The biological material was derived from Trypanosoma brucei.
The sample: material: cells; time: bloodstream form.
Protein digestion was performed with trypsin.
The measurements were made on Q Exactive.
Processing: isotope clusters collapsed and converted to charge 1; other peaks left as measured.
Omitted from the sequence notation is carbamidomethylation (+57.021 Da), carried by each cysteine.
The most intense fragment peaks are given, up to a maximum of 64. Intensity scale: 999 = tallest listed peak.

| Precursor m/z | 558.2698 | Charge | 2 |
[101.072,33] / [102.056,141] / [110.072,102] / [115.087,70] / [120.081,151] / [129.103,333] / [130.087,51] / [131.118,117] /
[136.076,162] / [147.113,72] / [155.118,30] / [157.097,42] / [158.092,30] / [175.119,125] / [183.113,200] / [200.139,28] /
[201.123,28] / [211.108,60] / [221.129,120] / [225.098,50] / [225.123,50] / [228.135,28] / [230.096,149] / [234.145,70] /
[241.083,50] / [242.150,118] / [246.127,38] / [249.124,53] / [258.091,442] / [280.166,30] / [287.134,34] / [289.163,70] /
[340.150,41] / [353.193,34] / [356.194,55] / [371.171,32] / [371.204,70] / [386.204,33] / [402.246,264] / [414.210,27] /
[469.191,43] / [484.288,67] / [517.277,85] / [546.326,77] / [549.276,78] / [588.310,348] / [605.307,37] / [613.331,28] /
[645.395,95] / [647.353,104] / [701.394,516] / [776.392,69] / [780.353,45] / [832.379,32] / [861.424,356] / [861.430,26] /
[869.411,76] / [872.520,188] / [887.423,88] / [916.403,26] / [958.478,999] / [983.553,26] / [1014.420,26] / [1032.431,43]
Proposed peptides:
1. (pyro)-QVEEYLHSK (0.99)
Modifications: cyclisation to pyroglutamate on the N-terminus | Molecular formula: C50H74N12O17 | Precursor error: -4.0 ppm | Share of listed intensity explained: 24% | Protein match: RESC1/2 CYTH-like domain-containing protein (Tb07.22O10.680, Q57XL7) | Organism: Trypanosoma brucei | Precursor neutral mass: 1114.525 Da | Residues whose order the peaks leave open: Q1-V2
Assigned peaks:
[101.072,33] Imm-Q / [102.056,141] Imm-E / [110.072,102] Imm-H / [115.087,70] unknown / [120.081,151] unknown / [129.103,333] y1-H2O / [130.087,51] y1-NH3 / [131.118,117] unknown /
[136.076,162] Imm-Y / [147.113,72] y1 / [155.118,30] unknown / [157.097,42] unknown / [158.092,30] unknown / [175.119,125] unknown / [183.113,200] a2 / [200.139,28] unknown /
[201.123,28] unknown / [211.108,60] b2 / [221.129,120] unknown / [225.098,50] unknown / [225.123,50] unknown / [228.135,28] unknown / [230.096,149] unknown / [234.145,70] y2 /
[241.083,50] unknown / [242.150,118] unknown / [246.127,38] unknown / [249.124,53] unknown / [258.091,442] unknown / [280.166,30] unknown / [287.134,34] unknown / [289.163,70] unknown /
[340.150,41] b3 / [353.193,34] y3-H2O / [356.194,55] unknown / [371.171,32] unknown / [371.204,70] y3 / [386.204,33] unknown / [402.246,264] unknown / [414.210,27] unknown /
[469.191,43] b4 / [484.288,67] y4 / [517.277,85] unknown / [546.326,77] unknown / [549.276,78] unknown / [588.310,348] unknown / [605.307,37] unknown / [613.331,28] unknown /
[645.395,95] unknown / [647.353,104] y5 / [701.394,516] unknown / [776.392,69] y6 / [780.353,45] unknown / [832.379,32] unknown / [861.424,356] unknown / [861.430,26] unknown /
[869.411,76] unknown / [872.520,188] unknown / [887.423,88] y7-H2O / [916.403,26] unknown / [958.478,999] unknown / [983.553,26] unknown / [1014.420,26] unknown / [1032.431,43] unknown